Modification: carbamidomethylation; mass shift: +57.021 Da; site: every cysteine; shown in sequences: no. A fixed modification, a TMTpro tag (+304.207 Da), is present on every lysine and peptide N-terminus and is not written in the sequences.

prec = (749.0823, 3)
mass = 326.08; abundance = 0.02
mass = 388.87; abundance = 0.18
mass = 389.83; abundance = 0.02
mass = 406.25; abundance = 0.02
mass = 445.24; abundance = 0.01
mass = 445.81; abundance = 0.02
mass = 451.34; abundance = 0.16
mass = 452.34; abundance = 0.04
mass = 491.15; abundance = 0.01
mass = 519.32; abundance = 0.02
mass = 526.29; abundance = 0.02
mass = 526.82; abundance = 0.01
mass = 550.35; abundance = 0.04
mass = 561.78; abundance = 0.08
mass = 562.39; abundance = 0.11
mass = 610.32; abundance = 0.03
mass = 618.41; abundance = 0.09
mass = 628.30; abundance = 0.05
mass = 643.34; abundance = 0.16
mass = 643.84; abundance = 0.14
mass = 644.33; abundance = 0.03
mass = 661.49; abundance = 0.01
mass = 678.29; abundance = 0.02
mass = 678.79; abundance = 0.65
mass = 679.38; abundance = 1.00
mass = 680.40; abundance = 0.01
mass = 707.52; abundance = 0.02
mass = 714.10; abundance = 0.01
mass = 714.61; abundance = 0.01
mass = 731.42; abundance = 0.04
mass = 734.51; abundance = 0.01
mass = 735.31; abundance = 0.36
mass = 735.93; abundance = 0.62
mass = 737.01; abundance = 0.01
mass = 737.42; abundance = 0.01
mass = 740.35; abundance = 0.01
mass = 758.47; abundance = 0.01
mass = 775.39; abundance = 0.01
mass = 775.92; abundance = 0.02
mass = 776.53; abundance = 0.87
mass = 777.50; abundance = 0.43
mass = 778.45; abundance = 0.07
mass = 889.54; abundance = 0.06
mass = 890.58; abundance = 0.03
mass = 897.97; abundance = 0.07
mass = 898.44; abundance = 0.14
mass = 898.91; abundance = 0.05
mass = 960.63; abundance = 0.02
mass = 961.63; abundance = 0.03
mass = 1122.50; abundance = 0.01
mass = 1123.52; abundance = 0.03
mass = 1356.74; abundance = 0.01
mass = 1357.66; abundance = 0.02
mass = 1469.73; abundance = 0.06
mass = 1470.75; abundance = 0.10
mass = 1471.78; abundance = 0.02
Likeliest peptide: ASFPSADAAYALPEVK, probability 98%
Mods: only the fixed ones
Elemental formula: C91[13C]14H163N19[15N]4O30
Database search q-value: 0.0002
Observed mass: 2244.225 Da
Stretches of unproven order: A1-F3, P4-A9
Fragment ions: y3 (679.38); y4 (776.53); b11²⁺ (678.79); y4+i (777.50); b12²⁺ (735.31); y4²⁺ (388.87); b10²⁺ (643.34); y1 (451.34); b15²⁺ (898.44); b9²⁺ (561.78); y5 (889.54); b12 (1469.73); y2 (550.35); y1+i (452.34); y5+i (890.58); y7 (1123.52); b3 (610.32); y6 (960.63); y3+i (680.40)

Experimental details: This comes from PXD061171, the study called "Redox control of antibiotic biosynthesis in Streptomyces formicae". The origin of the sample is Streptomyces formicae. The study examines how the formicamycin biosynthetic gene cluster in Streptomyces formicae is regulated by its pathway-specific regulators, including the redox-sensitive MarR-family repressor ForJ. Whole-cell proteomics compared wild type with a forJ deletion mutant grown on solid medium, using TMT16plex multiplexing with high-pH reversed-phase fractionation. The sample: material: whole-cell biomass; medium: SFM agar; time: 5 days growth. Digestion was done with trypsin. Instrument = Orbitrap Eclipse; fragmentation = CID. Expect fragment mass errors of up to 0.5 m/z.